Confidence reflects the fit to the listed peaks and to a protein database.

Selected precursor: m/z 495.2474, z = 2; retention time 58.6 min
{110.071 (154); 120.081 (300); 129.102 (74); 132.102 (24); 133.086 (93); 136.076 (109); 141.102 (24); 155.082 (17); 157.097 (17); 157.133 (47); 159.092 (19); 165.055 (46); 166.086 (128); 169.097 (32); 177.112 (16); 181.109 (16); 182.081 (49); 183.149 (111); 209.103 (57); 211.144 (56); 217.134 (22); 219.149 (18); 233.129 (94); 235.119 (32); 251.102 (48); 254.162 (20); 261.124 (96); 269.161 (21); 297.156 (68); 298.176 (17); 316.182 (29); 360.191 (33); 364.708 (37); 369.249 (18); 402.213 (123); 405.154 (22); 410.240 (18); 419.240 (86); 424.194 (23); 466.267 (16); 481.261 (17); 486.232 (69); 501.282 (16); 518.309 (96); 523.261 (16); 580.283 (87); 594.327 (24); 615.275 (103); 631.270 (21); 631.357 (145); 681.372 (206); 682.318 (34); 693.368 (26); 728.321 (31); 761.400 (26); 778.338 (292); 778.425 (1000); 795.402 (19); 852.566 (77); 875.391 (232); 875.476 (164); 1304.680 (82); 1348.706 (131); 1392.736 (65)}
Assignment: HATNVGIMF
Assignment confidence: 99%
Protein's organism: Homo sapiens | Precursor neutral mass: 988.480 Da
Fragment matches:
- 110.071: Imm-H
- 120.081: Imm-F
- 166.086: y1
- 181.109: a2
- 209.103: b2
- 424.194: b4
- 523.261: b5
- 580.283: b6
- 693.368: b7

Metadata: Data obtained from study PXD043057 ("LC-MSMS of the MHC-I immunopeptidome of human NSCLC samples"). The sample was sourced from Homo sapiens. Conditions of this sample: material: lung tumor tissue; clinical group: non-small cell lung carcinoma; extract: MHC class I immunoprecipitation (W6/32), eluted peptides. Prep note: protease digestion skipped. Instrument for these spectra: orbitrap.